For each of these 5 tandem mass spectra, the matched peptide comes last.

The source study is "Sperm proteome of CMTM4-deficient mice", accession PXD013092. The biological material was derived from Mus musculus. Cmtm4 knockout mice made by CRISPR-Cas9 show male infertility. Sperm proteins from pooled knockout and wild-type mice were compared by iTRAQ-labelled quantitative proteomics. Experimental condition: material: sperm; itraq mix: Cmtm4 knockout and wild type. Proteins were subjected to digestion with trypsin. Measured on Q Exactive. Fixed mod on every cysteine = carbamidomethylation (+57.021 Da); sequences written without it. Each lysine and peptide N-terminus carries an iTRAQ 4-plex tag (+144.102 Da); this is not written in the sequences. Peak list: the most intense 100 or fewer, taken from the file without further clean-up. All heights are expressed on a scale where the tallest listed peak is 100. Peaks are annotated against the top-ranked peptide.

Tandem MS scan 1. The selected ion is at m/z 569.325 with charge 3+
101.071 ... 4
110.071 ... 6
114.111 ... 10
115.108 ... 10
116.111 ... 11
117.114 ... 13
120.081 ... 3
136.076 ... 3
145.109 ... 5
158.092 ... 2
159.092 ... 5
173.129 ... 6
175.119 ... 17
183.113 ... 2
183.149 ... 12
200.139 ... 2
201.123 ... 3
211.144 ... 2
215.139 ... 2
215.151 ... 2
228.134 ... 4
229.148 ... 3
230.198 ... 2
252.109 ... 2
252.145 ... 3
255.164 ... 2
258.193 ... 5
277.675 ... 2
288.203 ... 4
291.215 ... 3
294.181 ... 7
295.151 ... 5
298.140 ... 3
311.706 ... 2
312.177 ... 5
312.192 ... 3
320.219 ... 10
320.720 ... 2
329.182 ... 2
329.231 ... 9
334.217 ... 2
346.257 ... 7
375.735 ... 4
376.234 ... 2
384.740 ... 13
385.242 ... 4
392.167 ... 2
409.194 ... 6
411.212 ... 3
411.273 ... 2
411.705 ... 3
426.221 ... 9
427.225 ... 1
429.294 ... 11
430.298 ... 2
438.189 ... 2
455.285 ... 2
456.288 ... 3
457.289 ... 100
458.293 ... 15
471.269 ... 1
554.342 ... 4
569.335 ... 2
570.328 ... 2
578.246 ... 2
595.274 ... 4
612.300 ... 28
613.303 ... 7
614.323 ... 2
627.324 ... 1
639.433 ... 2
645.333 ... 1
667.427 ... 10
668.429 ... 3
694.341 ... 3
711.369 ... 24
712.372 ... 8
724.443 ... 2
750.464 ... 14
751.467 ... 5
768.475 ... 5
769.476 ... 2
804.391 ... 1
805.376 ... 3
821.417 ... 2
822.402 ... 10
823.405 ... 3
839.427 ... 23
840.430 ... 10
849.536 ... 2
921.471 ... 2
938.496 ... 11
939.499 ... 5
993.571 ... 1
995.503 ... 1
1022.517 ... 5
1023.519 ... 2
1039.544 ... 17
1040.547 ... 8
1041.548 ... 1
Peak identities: 175.12 = y1 +R, 312.18 = y2 +H, 426.22 = y3 +N, 612.30 = y4 +W, 711.37 = y5 +V, 839.43 = y6 +Q, 938.50 = y7 +V, 1039.54 = y8 +T, 258.19 = b1 +L, 329.23 = b2 +A, 457.29 = b3 +Q, 554.34 = b4 +P, 667.43 = b5 +I, 768.48 = b6 +T, 158.09 = y1-NH3, 295.15 = y2-NH3, 409.19 = y3-NH3, 595.27 = y4-NH3, 298.14 = y4-NH3^2+, 694.34 = y5-NH3, 822.40 = y6-NH3, 411.71 = y6-NH3^2+, 921.47 = y7-NH3, 1022.52 = y8-NH3, 750.46 = b6-H2O, 849.54 = b7-H2O, 230.20 = a1, 429.29 = a3, 639.43 = a5, 173.13 = internal-TV-CO, 183.11 = internal-TV-H2O, 183.15 = internal-PI-CO, 200.14 = internal-VQ-CO, 201.12 = internal-TV, 211.14 = internal-PI, 215.14 = internal-IT, 228.13 = internal-VQ, 252.11 = internal-NH, 294.18 = internal-PIT-H2O, 312.19 = internal-PIT, 329.18 = internal-TVQ, 438.19 = internal-WNH, 101.07 = imm Q, 110.07 = imm H, 159.09 = imm W, 145.11 = whole tag, 114.11 = reporter, 115.11 = reporter, 116.11 = reporter, 117.11 = reporter, 427.23 = y3 iso1, 430.30 = a3 iso1, 458.29 = b3 iso1, 613.30 = y4 iso1, 668.43 = b5 iso1, 712.37 = y5 iso1, 751.47 = b6-H2O iso1, 769.48 = b6 iso1, 823.41 = y6-NH3 iso1, 840.43 = y6 iso1, 939.50 = y7 iso1, 1023.52 = y8-NH3 iso1, 1040.55 = y8 iso1, 1041.55 = y8 iso2
Call: LAQPITVQVWNHR (99%)
Explained intensity: 83% | Protein match: Calpain-5 (Capn5, O08688)

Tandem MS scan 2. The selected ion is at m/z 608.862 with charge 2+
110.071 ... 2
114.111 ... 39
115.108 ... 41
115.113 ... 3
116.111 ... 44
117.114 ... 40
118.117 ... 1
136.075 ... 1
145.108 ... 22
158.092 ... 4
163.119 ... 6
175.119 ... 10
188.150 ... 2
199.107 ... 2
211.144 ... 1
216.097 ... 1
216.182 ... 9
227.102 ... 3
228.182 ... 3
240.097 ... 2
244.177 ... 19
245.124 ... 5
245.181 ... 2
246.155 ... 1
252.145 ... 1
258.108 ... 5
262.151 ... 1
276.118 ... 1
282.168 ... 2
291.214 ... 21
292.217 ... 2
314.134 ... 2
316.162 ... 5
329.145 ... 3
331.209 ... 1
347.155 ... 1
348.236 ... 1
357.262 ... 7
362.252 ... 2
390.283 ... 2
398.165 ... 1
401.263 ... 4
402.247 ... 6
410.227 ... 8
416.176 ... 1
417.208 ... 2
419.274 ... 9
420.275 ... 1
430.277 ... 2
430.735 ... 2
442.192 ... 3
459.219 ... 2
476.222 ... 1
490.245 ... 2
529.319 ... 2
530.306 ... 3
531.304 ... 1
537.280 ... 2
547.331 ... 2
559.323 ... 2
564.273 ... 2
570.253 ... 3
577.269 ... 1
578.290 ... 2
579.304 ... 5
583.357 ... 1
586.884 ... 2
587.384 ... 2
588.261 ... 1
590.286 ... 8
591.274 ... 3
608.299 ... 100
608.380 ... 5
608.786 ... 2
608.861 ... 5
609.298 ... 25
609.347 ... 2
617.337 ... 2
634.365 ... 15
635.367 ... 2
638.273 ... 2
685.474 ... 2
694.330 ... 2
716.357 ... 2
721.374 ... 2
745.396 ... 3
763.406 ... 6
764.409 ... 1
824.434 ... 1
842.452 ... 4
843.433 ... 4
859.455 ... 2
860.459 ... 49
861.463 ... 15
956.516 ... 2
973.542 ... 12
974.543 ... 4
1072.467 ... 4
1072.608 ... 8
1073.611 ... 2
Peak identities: 291.21 = y1 +K, 419.27 = y2 +Q, 547.33 = y3 +Q, 634.37 = y4 +S, 763.41 = y5 +E, 860.46 = y6 +P, 430.74 = y6^2+, 973.54 = y7 +L, 244.18 = b1 +V, 357.26 = b2 +L, 583.36 = b4 +PE, 401.26 = y2-H2O, 402.25 = y2-NH3, 529.32 = y3-H2O, 530.31 = y3-NH3, 617.34 = y4-NH3, 745.40 = y5-H2O, 842.45 = y6-H2O, 843.43 = y6-NH3, 956.52 = y7-NH3, 216.18 = a1, 608.86 = p^2+, 199.11 = internal-PE-CO, 211.14 = internal-LP, 216.10 = internal-SQ, 227.10 = internal-PE, 314.13 = internal-PES, 442.19 = internal-PESQ, 570.25 = internal-PESQQ, 145.11 = whole tag, 114.11 = reporter, 115.11 = reporter, 115.11 = reporter, 116.11 = reporter, 117.11 = reporter, 118.12 = reporter iso1, 245.18 = b1 iso1, 292.22 = y1 iso1, 420.28 = y2 iso1, 635.37 = y4 iso1, 764.41 = y5 iso1, 861.46 = y6 iso1, 974.54 = y7 iso1
Call: VLPESQQK (99%)
Explained intensity: 61%

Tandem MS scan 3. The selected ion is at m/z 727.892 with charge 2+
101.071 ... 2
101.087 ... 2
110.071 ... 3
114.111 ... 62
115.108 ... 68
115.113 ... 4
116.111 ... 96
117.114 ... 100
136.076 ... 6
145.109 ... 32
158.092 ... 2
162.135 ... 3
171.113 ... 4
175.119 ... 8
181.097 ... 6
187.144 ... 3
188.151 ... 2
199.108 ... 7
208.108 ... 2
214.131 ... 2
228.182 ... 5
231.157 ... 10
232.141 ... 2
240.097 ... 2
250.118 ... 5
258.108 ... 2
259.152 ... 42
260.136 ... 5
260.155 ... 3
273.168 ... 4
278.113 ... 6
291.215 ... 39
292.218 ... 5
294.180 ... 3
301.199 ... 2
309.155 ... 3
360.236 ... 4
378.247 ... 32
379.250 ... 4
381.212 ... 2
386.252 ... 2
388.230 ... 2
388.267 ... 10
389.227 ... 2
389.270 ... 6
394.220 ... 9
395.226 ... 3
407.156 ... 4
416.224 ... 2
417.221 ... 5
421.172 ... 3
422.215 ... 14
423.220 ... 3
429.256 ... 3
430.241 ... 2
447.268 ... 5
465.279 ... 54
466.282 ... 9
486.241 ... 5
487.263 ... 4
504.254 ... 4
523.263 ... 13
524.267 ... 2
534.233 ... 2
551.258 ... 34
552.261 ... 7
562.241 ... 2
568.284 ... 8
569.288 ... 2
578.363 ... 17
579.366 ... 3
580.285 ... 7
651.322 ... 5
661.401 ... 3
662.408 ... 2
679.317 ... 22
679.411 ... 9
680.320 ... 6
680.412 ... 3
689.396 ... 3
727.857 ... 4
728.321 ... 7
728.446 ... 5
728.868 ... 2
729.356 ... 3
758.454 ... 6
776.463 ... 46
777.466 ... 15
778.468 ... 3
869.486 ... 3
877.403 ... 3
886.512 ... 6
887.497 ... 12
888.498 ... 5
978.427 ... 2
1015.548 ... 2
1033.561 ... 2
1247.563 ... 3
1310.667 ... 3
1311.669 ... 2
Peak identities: 291.22 = y1 +K, 378.25 = y2 +S, 465.28 = y3 +S, 578.36 = y4 +I, 679.41 = y5 +T, 776.46 = y6 +P, 1033.56 = y8 +EQ, 259.15 = b1 +N, 422.22 = b2 +Y, 551.26 = b3 +E, 679.32 = b4 +Q, 360.24 = y2-H2O, 447.27 = y3-H2O, 661.40 = y5-H2O, 758.45 = y6-H2O, 886.51 = y7-H2O, 887.50 = y7-NH3, 1015.55 = y8-H2O, 534.23 = b3-NH3, 231.16 = a1, 394.22 = a2, 523.26 = a3, 651.32 = a4, 171.11 = internal-PT-CO, 181.10 = internal-PT-H2O, 199.11 = internal-PT, 240.10 = internal-EQ-H2O, 258.11 = internal-EQ, 421.17 = internal-YEQ, 101.07 = imm Q, 136.08 = imm Y, 145.11 = whole tag, 114.11 = reporter, 115.11 = reporter, 115.11 = reporter, 116.11 = reporter, 117.11 = reporter, 260.16 = b1 iso1, 292.22 = y1 iso1, 379.25 = y2 iso1, 395.23 = a2 iso1, 423.22 = b2 iso1, 466.28 = y3 iso1, 524.27 = a3 iso1, 552.26 = b3 iso1, 579.37 = y4 iso1, 662.41 = y5-H2O iso1, 680.32 = b4 iso1, 680.41 = y5 iso1, 777.47 = y6 iso1, 778.47 = y6 iso2, 888.50 = y7-NH3 iso1
Call: NYEQPTISSK (99%)
Explained intensity: 83% | Protein match: Spermatogenesis-associated protein 6 (Spata6, Q3U6K5)

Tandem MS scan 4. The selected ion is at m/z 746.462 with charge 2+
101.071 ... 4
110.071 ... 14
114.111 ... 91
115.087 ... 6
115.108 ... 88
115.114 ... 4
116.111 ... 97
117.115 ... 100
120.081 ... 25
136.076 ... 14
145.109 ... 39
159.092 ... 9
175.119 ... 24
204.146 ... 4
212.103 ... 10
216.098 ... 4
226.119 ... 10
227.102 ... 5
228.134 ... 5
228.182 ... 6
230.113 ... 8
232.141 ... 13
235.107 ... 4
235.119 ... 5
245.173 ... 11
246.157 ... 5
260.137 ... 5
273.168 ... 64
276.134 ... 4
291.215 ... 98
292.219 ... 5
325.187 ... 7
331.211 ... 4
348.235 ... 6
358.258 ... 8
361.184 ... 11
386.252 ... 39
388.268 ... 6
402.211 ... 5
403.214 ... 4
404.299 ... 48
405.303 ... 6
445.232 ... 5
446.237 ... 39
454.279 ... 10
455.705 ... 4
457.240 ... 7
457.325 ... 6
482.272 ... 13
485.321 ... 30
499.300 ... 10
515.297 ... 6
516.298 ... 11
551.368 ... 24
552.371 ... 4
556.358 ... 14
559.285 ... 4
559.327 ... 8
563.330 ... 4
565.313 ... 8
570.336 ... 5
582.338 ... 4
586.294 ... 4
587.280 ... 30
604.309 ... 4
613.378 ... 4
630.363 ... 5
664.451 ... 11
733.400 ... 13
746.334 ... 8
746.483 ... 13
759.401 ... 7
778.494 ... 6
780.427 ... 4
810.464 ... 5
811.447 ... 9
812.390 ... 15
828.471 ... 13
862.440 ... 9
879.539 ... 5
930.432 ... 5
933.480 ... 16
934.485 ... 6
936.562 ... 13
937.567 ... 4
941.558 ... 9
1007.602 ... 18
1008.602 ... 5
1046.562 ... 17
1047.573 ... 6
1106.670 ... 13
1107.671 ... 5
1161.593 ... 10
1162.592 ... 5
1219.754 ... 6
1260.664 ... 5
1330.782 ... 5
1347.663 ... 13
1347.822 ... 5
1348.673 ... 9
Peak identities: 291.22 = y1 +K, 404.30 = y2 +I, 551.37 = y3 +F, 664.45 = y4 +L, 778.49 = y5 +N, 879.54 = y6 +T, 936.56 = y7 +G, 1007.60 = y8 +A, 1106.67 = y9 +V, 1219.75 = y10 +I, 273.17 = b1 +Q, 386.25 = b2 +I, 485.32 = b3 +V, 556.36 = b4 +A, 613.38 = b5 +G, 828.47 = b7 +TN, 941.56 = b8 +L, 810.46 = b7-H2O, 811.45 = b7-NH3, 245.17 = a1, 358.26 = a2, 457.33 = a3, 212.10 = internal-AGT-H2O, 216.10 = internal-TN, 228.13 = internal-NL, 230.11 = internal-AGT, 101.07 = imm Q, 120.08 = imm F, 145.11 = whole tag, 114.11 = reporter, 115.11 = reporter, 115.11 = reporter, 116.11 = reporter, 117.12 = reporter, 292.22 = y1 iso1, 405.30 = y2 iso1, 552.37 = y3 iso1, 937.57 = y7 iso1, 1008.60 = y8 iso1, 1107.67 = y9 iso1
Call: QIVAGTNLFIK (99%)
Explained intensity: 65% | Protein match: Cystatin-B (Cstb, Q62426)

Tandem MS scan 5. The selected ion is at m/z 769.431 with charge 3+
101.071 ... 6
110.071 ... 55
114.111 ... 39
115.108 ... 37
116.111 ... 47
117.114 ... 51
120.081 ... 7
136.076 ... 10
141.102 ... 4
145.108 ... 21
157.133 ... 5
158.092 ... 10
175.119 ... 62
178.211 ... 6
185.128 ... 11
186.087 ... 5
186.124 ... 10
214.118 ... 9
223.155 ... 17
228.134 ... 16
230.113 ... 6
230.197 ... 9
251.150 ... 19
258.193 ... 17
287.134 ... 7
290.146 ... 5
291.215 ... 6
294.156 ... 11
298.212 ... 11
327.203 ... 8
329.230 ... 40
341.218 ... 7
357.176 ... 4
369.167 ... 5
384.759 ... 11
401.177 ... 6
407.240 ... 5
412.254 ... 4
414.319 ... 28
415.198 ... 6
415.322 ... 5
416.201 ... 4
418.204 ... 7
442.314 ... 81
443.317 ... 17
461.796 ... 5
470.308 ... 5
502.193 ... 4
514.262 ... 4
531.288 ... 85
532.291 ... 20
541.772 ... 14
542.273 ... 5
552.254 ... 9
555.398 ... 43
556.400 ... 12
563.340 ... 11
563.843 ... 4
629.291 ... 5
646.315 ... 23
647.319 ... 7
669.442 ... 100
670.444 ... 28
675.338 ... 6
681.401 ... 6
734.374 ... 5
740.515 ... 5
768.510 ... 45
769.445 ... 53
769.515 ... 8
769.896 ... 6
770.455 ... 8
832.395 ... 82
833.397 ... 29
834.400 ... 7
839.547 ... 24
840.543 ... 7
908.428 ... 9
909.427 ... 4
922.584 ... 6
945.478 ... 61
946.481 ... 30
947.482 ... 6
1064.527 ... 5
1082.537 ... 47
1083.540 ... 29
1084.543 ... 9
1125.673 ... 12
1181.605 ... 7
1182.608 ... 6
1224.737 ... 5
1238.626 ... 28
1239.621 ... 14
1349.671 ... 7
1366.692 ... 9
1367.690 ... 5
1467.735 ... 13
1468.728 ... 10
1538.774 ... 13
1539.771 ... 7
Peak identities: 175.12 = y1 +R, 290.15 = y2 +D, 418.20 = y3 +Q, 531.29 = y4 +L, 646.32 = y5 +D, 832.40 = y6 +W, 945.48 = y7 +L, 1082.54 = y8 +H, 541.77 = y8^2+, 1181.61 = y9 +V, 1238.63 = y10 +G, 1366.69 = y11 +Q, 1467.74 = y12 +T, 734.37 = y12^2+, 1538.77 = y13 +A, 258.19 = b1 +L, 329.23 = b2 +A, 442.31 = b3 +L, 555.40 = b4 +L, 669.44 = b5 +N, 839.55 = b7 +VA, 1125.67 = b10 +TQG, 1224.74 = b11 +V, 681.40 = b12^2+ +H, 158.09 = y1-NH3, 401.18 = y3-NH3, 514.26 = y4-NH3, 629.29 = y5-NH3, 1064.53 = y8-H2O, 675.34 = y11-NH3^2+, 922.58 = b8-H2O, 230.20 = a1, 414.32 = a3, 157.13 = internal-AL-CO, 185.13 = internal-AL, 186.09 = internal-QG, 186.12 = internal-NV-CO, 214.12 = internal-NV, 223.16 = internal-HL-CO, 228.13 = internal-LN, 230.11 = internal-TQ, 251.15 = internal-HL, 287.13 = internal-TQG, 294.16 = internal-GVH, 298.21 = internal-ALL, 327.20 = internal-LNV, 341.22 = internal-LLN, 357.18 = internal-DLQ, 407.24 = internal-GVHL, 412.25 = internal-ALLN, 415.20 = internal-LWD, 552.25 = internal-HLWD, 101.07 = imm Q, 110.07 = imm H, 145.11 = whole tag, 114.11 = reporter, 115.11 = reporter, 116.11 = reporter, 117.11 = reporter, 415.32 = a3 iso1, 443.32 = b3 iso1, 532.29 = y4 iso1, 542.27 = y8^2+ iso1, 556.40 = b4 iso1, 647.32 = y5 iso1, 670.44 = b5 iso1, 833.40 = y6 iso1, 834.40 = y6 iso2, 840.54 = b7 iso1, 946.48 = y7 iso1, 947.48 = y7 iso2, 1083.54 = y8 iso1, 1084.54 = y8 iso2, 1182.61 = y9 iso1, 1239.62 = y10 iso1, 1367.69 = y11 iso1, 1468.73 = y12 iso1, 1539.77 = y13 iso1
Call: LALLNVATQGVHLWDLQDR (99%)
Explained intensity: 87% | Protein match: WD repeat-containing protein 26 (Wdr26, Q8C6G8)